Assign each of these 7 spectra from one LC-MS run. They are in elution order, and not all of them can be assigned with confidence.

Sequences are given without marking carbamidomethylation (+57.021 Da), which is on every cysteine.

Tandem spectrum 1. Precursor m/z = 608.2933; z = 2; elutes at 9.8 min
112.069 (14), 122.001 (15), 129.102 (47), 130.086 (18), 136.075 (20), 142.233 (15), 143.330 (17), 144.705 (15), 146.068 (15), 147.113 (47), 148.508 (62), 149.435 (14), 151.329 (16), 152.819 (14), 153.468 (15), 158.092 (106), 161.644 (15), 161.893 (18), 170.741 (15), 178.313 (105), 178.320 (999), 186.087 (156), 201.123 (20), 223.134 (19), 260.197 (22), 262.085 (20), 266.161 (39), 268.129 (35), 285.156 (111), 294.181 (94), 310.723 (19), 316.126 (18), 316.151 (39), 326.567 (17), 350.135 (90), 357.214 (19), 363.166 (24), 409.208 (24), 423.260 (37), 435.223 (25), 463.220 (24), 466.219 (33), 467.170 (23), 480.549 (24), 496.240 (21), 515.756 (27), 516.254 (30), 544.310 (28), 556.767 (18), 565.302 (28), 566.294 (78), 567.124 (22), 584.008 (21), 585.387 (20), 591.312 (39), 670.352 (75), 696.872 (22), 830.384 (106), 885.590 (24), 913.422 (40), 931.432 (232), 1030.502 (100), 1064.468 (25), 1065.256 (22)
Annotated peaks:
y1 +K: 147.11
y6: 670.35
y7 +C: 830.38
y8 +T: 931.43
y8++: 466.22
y9 +V: 1030.50
y9++: 515.76
b2 +NA: 186.09
b3 +V: 285.16
y1-H2O: 129.10
y1-NH3: 130.09
y2-H2O: 266.16
y8-H2O: 913.42
b3-NH3: 268.13
a2: 158.09
y9++ M+1: 516.25
Call: NAVTCGSLEHK - 0.70 or NAVTCGSIEHK - 0.20
These differ only by I and L, which have the same mass.

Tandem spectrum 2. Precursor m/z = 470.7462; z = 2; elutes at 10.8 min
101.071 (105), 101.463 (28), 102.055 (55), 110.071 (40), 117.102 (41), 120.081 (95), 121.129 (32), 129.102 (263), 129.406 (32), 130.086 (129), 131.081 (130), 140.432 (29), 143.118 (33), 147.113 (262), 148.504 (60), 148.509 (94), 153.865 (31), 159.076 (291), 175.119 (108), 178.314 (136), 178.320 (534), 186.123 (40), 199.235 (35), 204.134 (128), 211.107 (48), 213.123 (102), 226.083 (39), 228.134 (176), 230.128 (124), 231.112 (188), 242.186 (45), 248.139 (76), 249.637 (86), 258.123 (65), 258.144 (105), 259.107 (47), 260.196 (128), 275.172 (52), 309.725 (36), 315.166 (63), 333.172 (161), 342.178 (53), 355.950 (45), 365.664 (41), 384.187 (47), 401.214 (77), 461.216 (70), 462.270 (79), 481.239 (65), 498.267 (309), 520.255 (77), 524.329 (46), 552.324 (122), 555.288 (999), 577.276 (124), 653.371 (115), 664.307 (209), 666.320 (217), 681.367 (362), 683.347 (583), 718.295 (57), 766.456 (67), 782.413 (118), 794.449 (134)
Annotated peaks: no ion series assigned
Call: unassigned

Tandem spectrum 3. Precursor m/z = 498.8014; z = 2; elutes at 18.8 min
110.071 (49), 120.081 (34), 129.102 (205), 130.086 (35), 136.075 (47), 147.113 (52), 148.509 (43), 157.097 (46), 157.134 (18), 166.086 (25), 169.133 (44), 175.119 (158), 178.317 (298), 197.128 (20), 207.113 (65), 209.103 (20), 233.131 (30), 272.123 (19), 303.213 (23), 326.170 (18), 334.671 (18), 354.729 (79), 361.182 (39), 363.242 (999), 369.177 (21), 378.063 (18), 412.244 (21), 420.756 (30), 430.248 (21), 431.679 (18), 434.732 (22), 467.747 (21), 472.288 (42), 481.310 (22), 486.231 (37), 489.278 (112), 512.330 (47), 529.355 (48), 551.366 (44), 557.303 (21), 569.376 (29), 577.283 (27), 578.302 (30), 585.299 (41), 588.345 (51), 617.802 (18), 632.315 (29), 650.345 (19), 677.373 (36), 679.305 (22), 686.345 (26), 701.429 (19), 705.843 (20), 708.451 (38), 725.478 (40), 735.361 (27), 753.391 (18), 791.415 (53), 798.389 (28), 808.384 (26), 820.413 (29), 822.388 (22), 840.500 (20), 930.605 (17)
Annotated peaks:
y1 +R: 175.12
y4 +VVR: 529.36
y6 +PV: 725.48
y6++: 363.24
y7 +D: 840.50
y7++: 420.76
b2 +GV: 157.10
b3 +D: 272.12
b4 +P: 369.18
y4-NH3: 512.33
y6-NH3: 708.45
y6-NH3++: 354.73
y7-NH3++: 412.24
a2: 129.10
int(PV-CO): 169.13
int(PV): 197.13
int(PVVVR): 551.37
Call: GVDPVVVRR - 0.65

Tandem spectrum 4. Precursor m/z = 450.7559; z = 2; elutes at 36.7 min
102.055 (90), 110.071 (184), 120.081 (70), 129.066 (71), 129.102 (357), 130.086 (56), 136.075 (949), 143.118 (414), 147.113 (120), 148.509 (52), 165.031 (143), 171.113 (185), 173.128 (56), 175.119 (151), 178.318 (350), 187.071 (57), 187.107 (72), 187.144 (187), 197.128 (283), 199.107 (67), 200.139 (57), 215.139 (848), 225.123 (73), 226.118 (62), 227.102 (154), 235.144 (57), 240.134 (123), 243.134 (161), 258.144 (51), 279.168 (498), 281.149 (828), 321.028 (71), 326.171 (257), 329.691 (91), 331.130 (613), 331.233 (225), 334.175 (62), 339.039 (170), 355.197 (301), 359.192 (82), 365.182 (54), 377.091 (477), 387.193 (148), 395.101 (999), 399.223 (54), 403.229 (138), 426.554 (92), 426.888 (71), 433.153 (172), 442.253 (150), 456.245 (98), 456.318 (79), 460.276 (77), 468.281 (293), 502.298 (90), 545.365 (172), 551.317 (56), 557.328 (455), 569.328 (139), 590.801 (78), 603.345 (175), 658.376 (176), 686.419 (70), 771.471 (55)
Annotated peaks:
y1 +K: 147.11
y4 +LEA: 460.28
y5 +P: 557.33
y5++: 279.17
b2 +TI: 215.14
y1-H2O: 129.10
y1-NH3: 130.09
y2-H2O: 200.14
b2-H2O: 197.13
b3-H2O: 326.17
a2: 187.14
imm. E: 102.06
Call: TIEPLEAK - 0.60

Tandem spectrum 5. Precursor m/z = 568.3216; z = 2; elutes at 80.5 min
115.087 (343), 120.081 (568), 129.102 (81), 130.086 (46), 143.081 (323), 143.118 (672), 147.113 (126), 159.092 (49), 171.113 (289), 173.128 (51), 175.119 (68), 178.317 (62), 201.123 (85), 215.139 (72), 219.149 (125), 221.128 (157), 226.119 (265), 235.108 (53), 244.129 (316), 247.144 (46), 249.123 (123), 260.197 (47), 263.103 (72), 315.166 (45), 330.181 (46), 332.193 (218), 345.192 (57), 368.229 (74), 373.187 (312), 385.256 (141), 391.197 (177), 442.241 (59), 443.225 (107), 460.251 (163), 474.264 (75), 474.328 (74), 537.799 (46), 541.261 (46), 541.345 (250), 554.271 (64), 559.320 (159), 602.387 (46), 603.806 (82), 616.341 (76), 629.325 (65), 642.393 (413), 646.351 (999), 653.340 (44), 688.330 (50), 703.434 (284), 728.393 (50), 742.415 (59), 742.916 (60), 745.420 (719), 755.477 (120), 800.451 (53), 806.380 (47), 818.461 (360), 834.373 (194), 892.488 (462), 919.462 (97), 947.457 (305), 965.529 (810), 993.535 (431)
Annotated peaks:
y1 +K: 147.11
y2 +L: 260.20
y4 +TL: 474.33
y5 +Q: 602.39
y6 +T: 703.43
y7 +D: 818.46
y8 +F: 965.53
b2 +AV: 171.11
y1-H2O: 129.10
y1-NH3: 130.09
y7-H2O: 800.45
y8-H2O++: 474.26
a2: 143.12
prec-H2O++: 559.32
imm. F: 120.08
Call: AVFDTQTLLK - 0.99

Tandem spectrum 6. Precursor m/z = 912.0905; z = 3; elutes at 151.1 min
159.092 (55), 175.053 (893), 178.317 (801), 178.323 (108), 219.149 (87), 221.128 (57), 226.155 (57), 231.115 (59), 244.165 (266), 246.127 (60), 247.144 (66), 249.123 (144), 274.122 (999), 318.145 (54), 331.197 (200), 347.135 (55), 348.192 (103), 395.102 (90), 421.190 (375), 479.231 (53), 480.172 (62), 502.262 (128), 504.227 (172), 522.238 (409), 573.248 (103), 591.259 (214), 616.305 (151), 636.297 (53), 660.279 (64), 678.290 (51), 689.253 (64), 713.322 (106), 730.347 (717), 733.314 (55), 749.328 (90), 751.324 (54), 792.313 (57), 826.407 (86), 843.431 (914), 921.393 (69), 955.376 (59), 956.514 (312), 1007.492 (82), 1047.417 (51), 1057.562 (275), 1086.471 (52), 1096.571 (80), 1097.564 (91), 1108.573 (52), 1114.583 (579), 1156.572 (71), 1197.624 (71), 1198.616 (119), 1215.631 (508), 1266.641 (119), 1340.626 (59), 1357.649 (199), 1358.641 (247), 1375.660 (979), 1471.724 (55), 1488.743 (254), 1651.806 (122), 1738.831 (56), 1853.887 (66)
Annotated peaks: no ion series assigned
Call: unknown

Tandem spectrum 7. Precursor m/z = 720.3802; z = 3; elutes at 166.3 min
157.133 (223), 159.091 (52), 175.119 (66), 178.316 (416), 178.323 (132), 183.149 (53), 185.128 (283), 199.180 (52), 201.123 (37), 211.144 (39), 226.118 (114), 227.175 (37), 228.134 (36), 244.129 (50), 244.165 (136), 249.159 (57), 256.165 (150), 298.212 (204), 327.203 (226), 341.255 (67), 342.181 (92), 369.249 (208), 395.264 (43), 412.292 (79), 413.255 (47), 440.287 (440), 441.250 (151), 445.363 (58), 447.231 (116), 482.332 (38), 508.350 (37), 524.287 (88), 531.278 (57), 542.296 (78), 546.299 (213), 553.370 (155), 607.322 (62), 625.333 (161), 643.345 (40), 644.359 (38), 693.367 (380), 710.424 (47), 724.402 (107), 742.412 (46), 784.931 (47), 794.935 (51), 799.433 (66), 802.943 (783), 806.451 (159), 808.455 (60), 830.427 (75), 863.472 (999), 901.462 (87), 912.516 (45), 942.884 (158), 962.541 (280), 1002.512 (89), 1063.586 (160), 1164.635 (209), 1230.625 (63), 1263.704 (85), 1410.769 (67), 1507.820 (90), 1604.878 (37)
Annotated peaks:
y2 +PK: 244.17
y5 +ATD: 531.28
y6 +L: 644.36
y8 +DA: 830.43
y9 +A: 901.46
y10 +T: 1002.51
y12 +DL: 1230.63
b3 +GSV: 244.13
b3-H2O: 226.12
imm. W: 159.09
Call: GSVVSSWLLDLTADALATDPK - 0.90

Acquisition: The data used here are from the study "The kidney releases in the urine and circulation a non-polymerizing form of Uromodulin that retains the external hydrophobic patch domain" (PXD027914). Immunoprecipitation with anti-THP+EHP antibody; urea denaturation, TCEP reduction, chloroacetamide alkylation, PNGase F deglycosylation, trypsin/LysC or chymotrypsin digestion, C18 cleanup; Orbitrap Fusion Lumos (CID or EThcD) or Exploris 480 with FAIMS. Experimental condition: organism: Homo sapiens; method: Orbitrap Fusion Lumos, trypsin digest, EThcD. For digestion, trypsin was used. Spectra were acquired by HCD fragmentation.